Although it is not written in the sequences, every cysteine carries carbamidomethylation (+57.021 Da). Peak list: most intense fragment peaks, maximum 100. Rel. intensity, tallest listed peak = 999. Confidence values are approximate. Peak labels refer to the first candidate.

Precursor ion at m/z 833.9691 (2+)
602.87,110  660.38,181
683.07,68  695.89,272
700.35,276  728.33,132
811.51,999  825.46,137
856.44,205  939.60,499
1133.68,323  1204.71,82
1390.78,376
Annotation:
811.51,y7
939.60,y8
1133.68,y10
1204.71,y11
602.87,y11^2
660.38,y12^2
1390.78,y13
695.89,y13^2
728.33,b7
856.44,b8
825.46,precursor-NH3^2
Rank 1: YLADAGHKPLLLEAR
Conf.: strong
PTMs: none
Mass error: +2.0 ppm
Bonds covered: 6 of 14
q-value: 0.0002
Observed mass: 1665.924 Da

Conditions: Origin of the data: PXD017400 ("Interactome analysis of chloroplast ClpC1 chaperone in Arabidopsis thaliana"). The origin of the sample is Arabidopsis thaliana. Sample details: material: rosette leaf, StrepTactin affinity eluate. Peptides were generated by digestion with trypsin. The peptides were measured on Q Exactive.